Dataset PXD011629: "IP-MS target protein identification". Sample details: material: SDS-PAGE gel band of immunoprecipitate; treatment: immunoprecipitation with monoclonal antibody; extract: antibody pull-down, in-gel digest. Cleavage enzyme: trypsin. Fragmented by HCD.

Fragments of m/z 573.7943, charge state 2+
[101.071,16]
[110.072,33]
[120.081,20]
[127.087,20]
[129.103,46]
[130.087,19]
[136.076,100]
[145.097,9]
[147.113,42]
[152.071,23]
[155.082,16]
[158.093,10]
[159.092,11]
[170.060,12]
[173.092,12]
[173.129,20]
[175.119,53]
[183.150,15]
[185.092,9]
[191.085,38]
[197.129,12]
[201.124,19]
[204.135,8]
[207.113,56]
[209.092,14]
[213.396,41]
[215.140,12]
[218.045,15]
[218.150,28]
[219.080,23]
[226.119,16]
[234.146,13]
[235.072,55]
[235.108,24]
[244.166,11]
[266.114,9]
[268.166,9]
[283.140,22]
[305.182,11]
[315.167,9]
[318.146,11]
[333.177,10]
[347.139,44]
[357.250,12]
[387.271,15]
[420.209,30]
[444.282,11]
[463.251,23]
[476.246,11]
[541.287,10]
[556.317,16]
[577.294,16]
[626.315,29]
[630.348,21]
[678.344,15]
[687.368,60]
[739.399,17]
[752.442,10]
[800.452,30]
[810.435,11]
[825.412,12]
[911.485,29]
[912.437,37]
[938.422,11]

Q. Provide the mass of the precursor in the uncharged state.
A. (m/z − 1.00728) × 2 = 1145.574 Da.

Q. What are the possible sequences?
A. M(ox)AQLGPISDAK
Match confidence: 99%

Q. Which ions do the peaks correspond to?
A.
* 101.071 = imm. Q
* 129.103 = y1-H2O
* 130.087 = y1-NH3
* 147.113 = y1
* 155.082 = b2-CH4SO
* 191.085 = a2
* 201.124 = y2-NH3
* 218.150 = y2
* 219.080 = b2
* 268.166 = internal LGP
* 283.140 = b3-CH4SO
* 315.167 = y3-H2O
* 333.177 = y3
* 347.139 = b3
* 420.209 = y4
* 630.348 = y6
* 687.368 = y7
* 800.452 = y8
* 911.485 = y9-NH3
Looks chimeric with: YATALYSAASK (2+, m/z 573.29): y2 234.146, b2 235.108, y3 305.182, y5 463.251, y6 626.315, y7 739.399, y8 810.435